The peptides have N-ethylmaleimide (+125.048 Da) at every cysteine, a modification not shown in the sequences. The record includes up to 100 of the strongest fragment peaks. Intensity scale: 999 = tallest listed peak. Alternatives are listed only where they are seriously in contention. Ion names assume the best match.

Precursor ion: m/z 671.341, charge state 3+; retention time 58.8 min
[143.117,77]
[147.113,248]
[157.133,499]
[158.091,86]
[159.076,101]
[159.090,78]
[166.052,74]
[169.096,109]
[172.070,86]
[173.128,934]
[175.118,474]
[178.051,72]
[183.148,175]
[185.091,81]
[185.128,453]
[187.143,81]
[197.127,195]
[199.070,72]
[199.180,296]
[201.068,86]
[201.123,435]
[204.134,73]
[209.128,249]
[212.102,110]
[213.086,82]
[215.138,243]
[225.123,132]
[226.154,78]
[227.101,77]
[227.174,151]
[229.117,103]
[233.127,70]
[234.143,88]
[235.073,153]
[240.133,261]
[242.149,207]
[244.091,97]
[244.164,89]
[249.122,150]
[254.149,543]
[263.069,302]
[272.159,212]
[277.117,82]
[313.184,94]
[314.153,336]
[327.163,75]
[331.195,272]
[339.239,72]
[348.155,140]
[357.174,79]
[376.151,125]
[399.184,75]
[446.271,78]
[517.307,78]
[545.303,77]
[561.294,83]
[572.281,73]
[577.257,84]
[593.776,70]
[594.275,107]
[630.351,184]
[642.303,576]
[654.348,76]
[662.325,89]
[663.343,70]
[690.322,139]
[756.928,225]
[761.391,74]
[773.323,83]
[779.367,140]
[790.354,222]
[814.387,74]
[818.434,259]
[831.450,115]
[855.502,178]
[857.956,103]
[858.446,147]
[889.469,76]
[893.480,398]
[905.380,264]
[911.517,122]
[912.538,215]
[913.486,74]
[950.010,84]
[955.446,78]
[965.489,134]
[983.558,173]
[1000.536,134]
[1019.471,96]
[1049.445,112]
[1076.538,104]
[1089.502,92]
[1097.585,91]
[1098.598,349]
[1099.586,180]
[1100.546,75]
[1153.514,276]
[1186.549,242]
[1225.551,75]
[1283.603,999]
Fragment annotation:
175.12,y1
572.28,y4
790.35,y5
905.38,y6
1089.50,y8
1186.55,y9
593.78,y9++
1283.60,y10
642.30,y10++
814.39,y13++
185.13,b2
272.16,b3
158.09,y1-NH3
773.32,y5-NH3
254.15,b3-H2O
157.13,a2
244.16,a3
159.09,W immonium
Likeliest peptide: LASLSEKPPAIDW[+31.9898]AYYR (confidence 0.90)
Calculated monoisotopic mass: 2011.0051 Da
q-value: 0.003
Neutral mass: 2011.001 Da
Residues the ladder does not order: L1-A2, S5-K7, A10-I11, A14-Y16

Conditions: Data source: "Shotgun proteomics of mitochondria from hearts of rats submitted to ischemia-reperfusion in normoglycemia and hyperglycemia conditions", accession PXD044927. The origin of the sample is Rattus norvegicus. Conditions of this sample: material: cardiac mitochondria; treatment: ex vivo ischemia-reperfusion; medium: hyperglycemic Krebs-Henseleit buffer. Enzyme used for proteolysis: trypsin. Data acquired on Q Exactive HF.